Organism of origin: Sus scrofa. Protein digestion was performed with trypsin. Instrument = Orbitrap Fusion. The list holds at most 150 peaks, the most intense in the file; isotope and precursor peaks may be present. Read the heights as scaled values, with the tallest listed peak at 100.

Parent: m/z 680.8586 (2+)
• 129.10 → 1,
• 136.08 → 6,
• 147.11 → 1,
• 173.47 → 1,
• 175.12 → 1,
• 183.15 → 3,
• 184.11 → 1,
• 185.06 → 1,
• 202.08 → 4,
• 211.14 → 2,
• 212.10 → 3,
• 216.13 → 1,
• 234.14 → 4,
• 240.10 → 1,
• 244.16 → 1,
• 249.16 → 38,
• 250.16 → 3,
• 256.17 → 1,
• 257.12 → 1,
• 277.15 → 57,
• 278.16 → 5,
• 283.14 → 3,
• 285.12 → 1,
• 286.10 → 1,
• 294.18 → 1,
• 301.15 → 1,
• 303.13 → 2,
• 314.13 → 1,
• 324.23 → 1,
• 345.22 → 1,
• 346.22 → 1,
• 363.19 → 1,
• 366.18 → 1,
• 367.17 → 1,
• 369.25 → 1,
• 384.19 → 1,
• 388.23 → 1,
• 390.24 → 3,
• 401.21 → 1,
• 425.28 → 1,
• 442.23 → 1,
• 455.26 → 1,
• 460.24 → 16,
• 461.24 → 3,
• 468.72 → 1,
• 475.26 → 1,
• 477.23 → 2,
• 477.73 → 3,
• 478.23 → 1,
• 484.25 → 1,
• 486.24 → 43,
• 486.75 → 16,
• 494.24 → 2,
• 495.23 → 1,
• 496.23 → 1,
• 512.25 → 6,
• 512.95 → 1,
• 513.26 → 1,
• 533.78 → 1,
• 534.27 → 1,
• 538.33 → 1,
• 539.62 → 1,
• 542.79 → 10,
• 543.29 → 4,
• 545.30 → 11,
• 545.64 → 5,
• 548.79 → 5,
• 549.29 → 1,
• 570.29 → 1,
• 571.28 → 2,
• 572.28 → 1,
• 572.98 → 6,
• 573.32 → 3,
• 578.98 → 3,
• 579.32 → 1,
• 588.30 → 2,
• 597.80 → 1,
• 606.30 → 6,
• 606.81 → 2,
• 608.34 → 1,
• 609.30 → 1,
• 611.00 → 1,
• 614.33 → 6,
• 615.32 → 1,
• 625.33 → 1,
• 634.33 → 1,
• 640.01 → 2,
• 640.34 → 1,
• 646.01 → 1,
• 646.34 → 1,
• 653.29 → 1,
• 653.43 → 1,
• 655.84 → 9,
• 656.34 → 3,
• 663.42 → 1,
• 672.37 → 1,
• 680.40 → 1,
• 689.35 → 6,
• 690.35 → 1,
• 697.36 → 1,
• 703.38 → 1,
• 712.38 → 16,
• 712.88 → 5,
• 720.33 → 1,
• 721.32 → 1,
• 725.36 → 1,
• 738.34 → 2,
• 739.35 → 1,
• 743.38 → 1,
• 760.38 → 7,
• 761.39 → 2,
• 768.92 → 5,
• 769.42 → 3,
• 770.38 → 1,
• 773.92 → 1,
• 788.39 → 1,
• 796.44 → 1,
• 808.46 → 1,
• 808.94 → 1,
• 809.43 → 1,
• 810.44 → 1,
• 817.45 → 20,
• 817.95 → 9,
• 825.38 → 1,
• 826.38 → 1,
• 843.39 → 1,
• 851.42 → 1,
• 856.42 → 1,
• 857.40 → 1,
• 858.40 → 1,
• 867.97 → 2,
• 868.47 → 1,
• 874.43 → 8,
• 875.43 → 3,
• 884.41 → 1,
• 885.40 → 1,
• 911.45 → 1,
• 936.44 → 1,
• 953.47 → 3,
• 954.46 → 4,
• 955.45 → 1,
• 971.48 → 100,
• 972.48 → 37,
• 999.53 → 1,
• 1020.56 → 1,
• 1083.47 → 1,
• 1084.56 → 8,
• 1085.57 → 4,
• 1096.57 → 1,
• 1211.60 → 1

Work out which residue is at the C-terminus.
Lysine [K].

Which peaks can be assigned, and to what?
y1-H2O (129.10); imm Y (136.08); y1 (147.11); int IP-CO (183.15); int PN-CO (184.11); int IP (211.14); int PN (212.10); y2-H2O (216.13); y2 (234.14); a2 (249.16); a2 iso1 (250.16); b2 (277.15); b2 iso1 (278.16); int PNA (283.14); int ATQ (301.15); int PES (314.13); int LIP (324.23); y3 (363.19); int PNAT (384.19); b3 (390.24); y4-H2O (442.23); y4 (460.24); y4 iso1 (461.24); y9-H2O++ (477.23); y9-NH3++ (477.73); y9-NH3++ iso1 (478.23); y9++ (486.24); y9++ iso1 (486.75); int PNATQ (512.25); y10-H2O++ (533.78); y10-NH3++ (534.27); y10++ (542.79); y10++ iso1 (543.29); y5-H2O (570.29); y5-NH3 (571.28); y5-NH3 iso1 (572.28); y5 (588.30); int PNATQP (609.30); b6 (672.37); y6 (689.35); y6 iso1 (690.35); y7 (760.38); y7 iso1 (761.39); y8-H2O (856.42); y8-NH3 (857.40); y8-NH3 iso1 (858.40); y8 (874.43); y8 iso1 (875.43); y9-H2O (953.47); y9-NH3 (954.46); y9 (971.48); y9 iso1 (972.48); y10 (1084.56); y10 iso1 (1085.57)

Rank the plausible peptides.
YLIPNATQPESK, 99%